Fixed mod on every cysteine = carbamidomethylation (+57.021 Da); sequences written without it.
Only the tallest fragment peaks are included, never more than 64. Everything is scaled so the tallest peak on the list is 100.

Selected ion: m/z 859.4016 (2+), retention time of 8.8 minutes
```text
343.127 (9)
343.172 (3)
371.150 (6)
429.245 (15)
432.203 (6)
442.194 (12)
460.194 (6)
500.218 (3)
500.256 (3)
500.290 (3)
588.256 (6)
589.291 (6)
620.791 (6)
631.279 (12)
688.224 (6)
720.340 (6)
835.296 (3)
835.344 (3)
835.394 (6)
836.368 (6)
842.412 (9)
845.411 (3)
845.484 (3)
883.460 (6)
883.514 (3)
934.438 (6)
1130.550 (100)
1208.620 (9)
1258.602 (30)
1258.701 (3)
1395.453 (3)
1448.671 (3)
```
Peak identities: {"b4-H2O": 343.127, "b5-H2O": 442.194, "b6": 588.256, "y11-H2O^2": 620.791, "y6": 720.340, "y7": 835.344, "b9": 883.460, "y8": 934.438, "y10": 1130.550, "y11": 1258.602}
Peptide matches:
  ASDSVQPVVDNSSEQR (fairly confident, 90%)
Formula: C68H112N22O30 | Calculated monoisotopic mass: 1716.7915 Da | Share of listed intensity explained: 61% | Bonds covered: 5 of 15 | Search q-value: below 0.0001 | Residues the ladder does not order: A1-V5, P7-V8, N11-R16

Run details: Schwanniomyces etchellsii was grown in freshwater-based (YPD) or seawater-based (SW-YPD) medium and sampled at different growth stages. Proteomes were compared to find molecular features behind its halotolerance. Conditions of this sample: organism: Schwanniomyces etchellsii; strain: CECT 11406; material: yeast cells. Protein cleavage by trypsin. Source instrument: TripleTOF 6600+.